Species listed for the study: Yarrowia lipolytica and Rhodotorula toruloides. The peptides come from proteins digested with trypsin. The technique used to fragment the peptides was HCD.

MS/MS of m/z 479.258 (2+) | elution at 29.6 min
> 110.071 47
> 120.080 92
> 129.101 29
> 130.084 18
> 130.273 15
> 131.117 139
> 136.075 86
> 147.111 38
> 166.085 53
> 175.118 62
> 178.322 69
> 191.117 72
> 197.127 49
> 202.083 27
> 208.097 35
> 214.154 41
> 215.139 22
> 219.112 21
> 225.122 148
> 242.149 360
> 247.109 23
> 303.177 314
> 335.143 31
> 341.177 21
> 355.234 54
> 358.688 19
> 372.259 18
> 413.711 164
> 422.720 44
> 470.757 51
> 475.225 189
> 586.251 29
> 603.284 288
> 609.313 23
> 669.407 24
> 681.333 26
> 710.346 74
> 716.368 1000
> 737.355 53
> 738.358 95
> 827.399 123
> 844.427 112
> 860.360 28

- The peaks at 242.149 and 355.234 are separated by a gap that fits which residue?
  The distance between the peaks is 113.085, which fits the residue mass of leucine or isoleucine (L/I), 113.084.

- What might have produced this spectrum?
  IQLQGDQR
Est. probability: 0.99
Lower-ranked matches: -

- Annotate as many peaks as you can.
  m/z 175.12: y1
m/z 214.15: a2
m/z 225.12: b2-NH3
m/z 242.15: b2
m/z 303.18: y2
m/z 355.23: b3
m/z 358.69: y6^2+
m/z 413.71: y7-H2O^2+
m/z 422.72: y7^2+
m/z 475.23: y4
m/z 603.28: y5
m/z 716.37: y6
m/z 827.40: y7-NH3
m/z 844.43: y7

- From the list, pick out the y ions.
  y1, y2, y4, y5, y6 and y7.

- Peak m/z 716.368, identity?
  The ion at m/z 716.368 is y6, corresponding to the last 6 residues (LQGDQR), charge 1+.